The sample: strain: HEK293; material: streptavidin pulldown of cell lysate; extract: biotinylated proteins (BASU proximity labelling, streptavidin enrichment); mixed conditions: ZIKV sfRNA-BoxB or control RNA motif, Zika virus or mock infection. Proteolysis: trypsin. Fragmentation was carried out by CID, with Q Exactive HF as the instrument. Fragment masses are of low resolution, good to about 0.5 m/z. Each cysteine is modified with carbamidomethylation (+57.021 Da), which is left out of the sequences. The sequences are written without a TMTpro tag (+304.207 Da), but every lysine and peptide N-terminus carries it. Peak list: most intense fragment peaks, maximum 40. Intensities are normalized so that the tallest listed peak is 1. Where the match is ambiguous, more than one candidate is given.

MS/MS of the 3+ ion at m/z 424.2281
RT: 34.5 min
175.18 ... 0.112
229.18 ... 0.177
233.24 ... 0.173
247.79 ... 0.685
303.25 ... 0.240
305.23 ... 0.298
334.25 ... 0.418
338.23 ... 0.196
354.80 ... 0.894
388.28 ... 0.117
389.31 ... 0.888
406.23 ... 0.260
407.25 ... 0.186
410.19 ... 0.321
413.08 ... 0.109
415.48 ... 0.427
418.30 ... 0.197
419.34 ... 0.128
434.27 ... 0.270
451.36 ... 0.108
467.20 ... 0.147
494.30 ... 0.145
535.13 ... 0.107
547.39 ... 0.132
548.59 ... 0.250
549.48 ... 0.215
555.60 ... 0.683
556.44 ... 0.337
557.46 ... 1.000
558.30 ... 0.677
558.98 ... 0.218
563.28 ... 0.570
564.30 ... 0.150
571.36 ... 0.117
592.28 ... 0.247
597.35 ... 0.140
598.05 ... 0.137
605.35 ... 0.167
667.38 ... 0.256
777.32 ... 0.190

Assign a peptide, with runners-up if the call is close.
EEVDRYR
Match confidence: 99%

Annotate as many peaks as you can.
y5^2	354.80
b4^2	389.31
y3^2	247.79
b2	563.28
y4^2	305.23
b1	434.27
a1	406.23
prec-H2O^3	418.30
y2	338.23
b4	777.32
b2 13C	564.30
b5^2	467.20
y3	494.30
y1	175.18

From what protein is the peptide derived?
Acetyl-CoA carboxylase 1 (ACACA, Q13085), residues 729 to 735.

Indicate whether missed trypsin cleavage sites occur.
1 missed: after R5.